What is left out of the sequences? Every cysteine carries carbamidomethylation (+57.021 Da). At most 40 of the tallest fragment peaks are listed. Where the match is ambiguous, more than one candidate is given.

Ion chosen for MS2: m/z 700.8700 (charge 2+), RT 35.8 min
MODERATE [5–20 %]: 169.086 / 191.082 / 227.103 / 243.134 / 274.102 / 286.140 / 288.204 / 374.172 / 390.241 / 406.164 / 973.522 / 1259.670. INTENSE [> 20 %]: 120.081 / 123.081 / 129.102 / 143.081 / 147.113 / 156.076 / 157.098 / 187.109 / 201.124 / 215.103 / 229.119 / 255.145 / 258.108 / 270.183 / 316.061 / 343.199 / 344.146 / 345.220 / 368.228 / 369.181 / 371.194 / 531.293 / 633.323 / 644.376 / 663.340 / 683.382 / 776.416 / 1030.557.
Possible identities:
1. (carb)-VDIGDTIIYLVH (0.99)
Chemical formula: C64H101N15O20; Monoisotopic mass: 1399.7347 Da; Precursor error: -6.6 ppm; Share of listed intensity explained: 50%; Observed mass: 1399.725 Da; Order taken from the database: G4-I7
Assignments: b1 = 143.081; y1 = 156.076; int DI-28 = 201.124; int DI = 229.119; y2 = 255.145; b2 = 258.108; int GDT = 274.102; int DIG = 286.140; a3 = 343.199; y3 = 368.228; b3 = 371.194; int IIY = 390.241; y4 = 531.293; y5 = 644.376; y9 = 1030.557

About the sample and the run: Material from Homo sapiens was analysed. Sample details: run type: fraction series; strain: HEK293; material: cells; fraction: 03. MS2 fragmentation method: HCD.